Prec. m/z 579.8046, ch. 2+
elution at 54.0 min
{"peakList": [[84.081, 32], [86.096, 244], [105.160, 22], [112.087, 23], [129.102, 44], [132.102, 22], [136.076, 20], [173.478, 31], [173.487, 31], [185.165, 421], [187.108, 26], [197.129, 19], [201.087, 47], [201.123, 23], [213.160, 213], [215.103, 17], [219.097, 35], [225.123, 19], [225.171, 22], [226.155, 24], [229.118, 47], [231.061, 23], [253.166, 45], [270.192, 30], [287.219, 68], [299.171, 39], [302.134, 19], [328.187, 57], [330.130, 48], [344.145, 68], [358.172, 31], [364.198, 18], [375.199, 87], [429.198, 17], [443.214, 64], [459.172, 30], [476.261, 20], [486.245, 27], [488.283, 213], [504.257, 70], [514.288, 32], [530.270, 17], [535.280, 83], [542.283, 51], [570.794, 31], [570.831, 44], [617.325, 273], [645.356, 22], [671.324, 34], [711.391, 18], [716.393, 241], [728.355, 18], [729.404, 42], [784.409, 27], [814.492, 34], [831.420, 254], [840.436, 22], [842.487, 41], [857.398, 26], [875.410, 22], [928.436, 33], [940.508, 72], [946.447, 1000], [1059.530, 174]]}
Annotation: 219.097 (y2), 375.199 (y3), 488.283 (y4), 617.325 (y5), 716.393 (y6), 831.420 (y7), 946.447 (y8), 1059.530 (y9), 530.270 (y9++), 213.160 (b2), 328.187 (b3), 443.214 (b4), 542.283 (b5), 671.324 (b6), 784.409 (b7), 940.508 (b8), 535.280 (b9++), 201.087 (y2-H2O), 358.172 (y3-NH3), 928.436 (y8-H2O), 185.165 (a2), 514.288 (a5), 570.794 (prec-H2O++), 187.108 (int DV-CO), 201.123 (int LD-CO), 215.103 (int DV), 229.118 (int LD), 231.061 (int DD), 270.192 (int LR), 330.130 (int DDV), 344.145 (int LDD), 459.172 (int DDVE), 86.096 (immonium L/I), 112.087 (immonium R-NH3)
Best hit: VLDDVELREA
ID confidence: 99%
Runners-up: none in contention
PTMs: none
Elemental formula: C49H83N13O19
Monoisotopic mass: 1157.5928 Da
Backbone bonds with an ion: 9 of 9
Species: Homo sapiens
Observed mass: 1157.595 Da

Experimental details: Sample from Homo sapiens. Sample conditions: run type: fraction series; strain: SK-N-MC expressing HLA-A*02:01; material: cells; health: Ewing sarcoma; treatment: interferon gamma; dose: 100 IU/mL; time: 24 h; extract: HLA class I peptides (bb7.2 immunoprecipitation); fraction: 6. No protease was used to prepare these peptides. Spectra were recorded on Orbitrap Fusion using HCD fragmentation.